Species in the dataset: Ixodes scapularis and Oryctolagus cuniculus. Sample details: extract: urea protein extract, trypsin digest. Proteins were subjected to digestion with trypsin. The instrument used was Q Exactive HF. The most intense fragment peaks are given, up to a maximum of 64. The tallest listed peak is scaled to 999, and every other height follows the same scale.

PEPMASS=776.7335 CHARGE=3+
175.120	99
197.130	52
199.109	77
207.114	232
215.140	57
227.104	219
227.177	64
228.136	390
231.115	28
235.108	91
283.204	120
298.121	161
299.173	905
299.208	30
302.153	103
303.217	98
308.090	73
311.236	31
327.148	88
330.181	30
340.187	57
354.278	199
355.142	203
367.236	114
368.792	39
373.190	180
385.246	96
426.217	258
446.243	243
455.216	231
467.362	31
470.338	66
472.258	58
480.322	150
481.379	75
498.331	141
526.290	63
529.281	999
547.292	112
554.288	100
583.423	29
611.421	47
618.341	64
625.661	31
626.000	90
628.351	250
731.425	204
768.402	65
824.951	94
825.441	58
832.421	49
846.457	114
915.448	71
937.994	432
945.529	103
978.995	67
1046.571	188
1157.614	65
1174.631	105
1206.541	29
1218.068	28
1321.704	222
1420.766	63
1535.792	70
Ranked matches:
- (pyro)-QWGVPEIDVFQTVDLWEKR | 0.99
PTMs: cyclisation to pyroglutamate on the N-terminus; Theoretical neutral mass: 2327.1586 Da; Precursor mass error: +8.6 ppm; Backbone bonds with an ion: 15 of 18; Neutral mass: 2327.179 Da
Fragment matches:
y15 2+	937.994
internal-PEID	455.216
y10	1321.704
y5	731.425
b3	355.142
y8	1046.571
b2	298.121
y6	846.457
y9	1174.631
y7	945.529
internal-PEIDV	554.288
y1	175.120
y2	303.217
y13 2+	824.951
a3	327.148
y12	1535.792
y12 2+	768.402
y9-NH3	1157.614
y4	618.341
y11	1420.766
internal-PEI	340.187